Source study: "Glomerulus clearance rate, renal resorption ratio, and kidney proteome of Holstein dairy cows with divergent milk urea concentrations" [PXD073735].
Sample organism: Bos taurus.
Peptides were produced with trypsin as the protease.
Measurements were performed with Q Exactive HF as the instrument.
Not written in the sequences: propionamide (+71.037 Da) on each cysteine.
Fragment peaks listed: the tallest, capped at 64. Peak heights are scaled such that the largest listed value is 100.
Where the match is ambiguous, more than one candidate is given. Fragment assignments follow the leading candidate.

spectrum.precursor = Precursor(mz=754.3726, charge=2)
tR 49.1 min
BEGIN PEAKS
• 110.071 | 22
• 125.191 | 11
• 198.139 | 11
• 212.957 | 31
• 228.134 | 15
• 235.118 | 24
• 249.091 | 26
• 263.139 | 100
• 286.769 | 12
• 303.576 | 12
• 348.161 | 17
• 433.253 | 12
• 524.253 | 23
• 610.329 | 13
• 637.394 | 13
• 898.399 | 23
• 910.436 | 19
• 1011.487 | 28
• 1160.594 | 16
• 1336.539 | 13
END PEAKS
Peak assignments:
263.14  y2
610.33  y5
910.44  y9
524.25  y10++
1160.59  y11
249.09  b2
348.16  b3
898.40  b9
1011.49  b10
235.12  int(PH)
110.07  immonium H
Likeliest peptide: M(ox)TVIHGGADIPHPF 99%
Formula: C68H102N18O19S
Monoisotopic mass: 1506.7289 Da
Intensity explained: 70%
Bond coverage: 7 of 13
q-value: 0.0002
Measured neutral mass: 1506.731 Da